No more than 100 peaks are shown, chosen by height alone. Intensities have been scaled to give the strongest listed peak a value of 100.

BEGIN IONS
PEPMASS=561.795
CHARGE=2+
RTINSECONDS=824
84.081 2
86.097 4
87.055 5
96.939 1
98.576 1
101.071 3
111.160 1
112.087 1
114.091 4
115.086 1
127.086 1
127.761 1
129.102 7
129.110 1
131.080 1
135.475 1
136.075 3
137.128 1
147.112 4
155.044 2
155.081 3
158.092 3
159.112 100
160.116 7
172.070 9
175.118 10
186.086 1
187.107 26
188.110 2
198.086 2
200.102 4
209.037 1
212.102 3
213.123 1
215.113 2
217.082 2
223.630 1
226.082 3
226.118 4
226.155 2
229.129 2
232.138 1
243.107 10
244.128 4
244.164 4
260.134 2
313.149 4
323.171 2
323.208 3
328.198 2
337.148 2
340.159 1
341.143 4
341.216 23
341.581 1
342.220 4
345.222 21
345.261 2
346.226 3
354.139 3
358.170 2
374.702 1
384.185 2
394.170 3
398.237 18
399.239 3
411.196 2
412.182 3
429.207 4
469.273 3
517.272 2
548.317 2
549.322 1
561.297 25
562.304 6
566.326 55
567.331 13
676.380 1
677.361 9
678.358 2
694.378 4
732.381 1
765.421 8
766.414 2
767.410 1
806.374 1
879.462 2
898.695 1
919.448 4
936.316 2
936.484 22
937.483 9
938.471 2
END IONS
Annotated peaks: a(2) 159.112, y(6) 566.326, b(2) 187.107, y(3) 341.216, y(10) 936.484, y(4) 398.237, y(6) M+1 567.331, int. GNA 243.107, y(7)-NH3 677.361, y(10) M+1 937.483, int. GN 172.070, y(8) 765.421, y(1)-H2O 129.102, a(2) M+1 160.116, imm(N) 87.055, b(4)-NH3 341.143, y(2) 244.164, int. AQ 200.102, b(3) 244.128, b(3)-H2O 226.118, b(5) 429.207, y(1) 147.112, y(7) 694.378, y(3) M+1 342.220, y(5) 469.273, y(4) M+1 399.239, y(3)-H2O 323.208, b(5)-NH3 412.182, int. GP 155.081, int. NA-CO 158.092, imm(Q) 101.071, imm(K-NH3) 84.081, int. PAGP 323.171, y(9) 879.462, b(5)-H2O 411.196, y(2)-H2O 226.155, b(2) M+1 188.110, b(4) 358.170, int. GP-CO 127.086, b(4)-H2O 340.159, y(8)-NH3++ 374.702, int. NA 186.086
Hits:
  SVGNAQPAGPPK | near certain
Calculated mass: 1121.5829 Da
Matched intensity: 72%
Bonds covered: 10 of 11
Protein's organism: Nitrospira moscoviensis

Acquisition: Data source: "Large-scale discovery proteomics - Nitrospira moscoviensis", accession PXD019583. The sample was sourced from Nitrospira moscoviensis. The sample: run type: fraction series; strain: M-1; genome: NZ_CP011801.1; material: cells; medium: NOB mineral salts medium with nitrite; setting: membrane bioreactor, steady state; extract: soluble protein fraction, high pH reversed-phase fractionated; fraction: high pH fraction 2. Proteins were subjected to digestion with trypsin. Source instrument: Q Exactive.